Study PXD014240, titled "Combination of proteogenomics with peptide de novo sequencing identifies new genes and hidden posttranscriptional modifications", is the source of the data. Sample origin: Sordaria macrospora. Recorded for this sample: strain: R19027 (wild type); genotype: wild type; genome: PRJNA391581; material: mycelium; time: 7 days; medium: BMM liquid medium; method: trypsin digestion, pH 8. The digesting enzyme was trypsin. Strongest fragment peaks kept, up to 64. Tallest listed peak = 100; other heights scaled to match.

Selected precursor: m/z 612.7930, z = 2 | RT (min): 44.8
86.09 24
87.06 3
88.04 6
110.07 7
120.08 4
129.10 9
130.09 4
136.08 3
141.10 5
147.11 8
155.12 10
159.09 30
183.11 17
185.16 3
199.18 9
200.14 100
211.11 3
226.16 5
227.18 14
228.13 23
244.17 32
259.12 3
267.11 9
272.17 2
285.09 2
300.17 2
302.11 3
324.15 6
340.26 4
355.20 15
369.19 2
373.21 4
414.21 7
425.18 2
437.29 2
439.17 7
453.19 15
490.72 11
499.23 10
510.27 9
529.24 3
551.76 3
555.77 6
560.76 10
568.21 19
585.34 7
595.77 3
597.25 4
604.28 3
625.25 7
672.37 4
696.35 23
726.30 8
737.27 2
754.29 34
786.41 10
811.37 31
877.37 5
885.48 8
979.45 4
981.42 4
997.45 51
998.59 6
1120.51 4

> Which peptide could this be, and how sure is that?
NLWDWHEPK
Estimated probability: 99%
Next best: none in contention

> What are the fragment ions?
200.14 a2; 997.45 y7; 244.17 y2; 811.37 y6; 159.09 immonium W; 696.35 y5; 228.13 b2; 568.21 int DWHE; 355.20 y3-H2O; 453.19 int WHE; 490.72 y7-NH3(2+); 499.23 y7(2+); 267.11 int HE; 129.10 y1-H2O; 510.27 y4; 147.11 y1; 625.25 int WDWH; 110.07 immonium H; 439.17 int DWH; 414.21 b3; 555.77 y8(2+); 88.04 immonium D; 324.15 int WH; 226.16 y2-H2O; 979.45 y7-H2O; 981.42 b7; 130.09 y1-NH3; 373.21 y3; 604.28 prec-NH3(2+); 87.06 a1; 529.24 b4; 211.11 b2-NH3; 302.11 int WD; 272.17 int LW-CO; 300.17 int LW

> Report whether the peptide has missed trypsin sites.
Missed cleavages: none.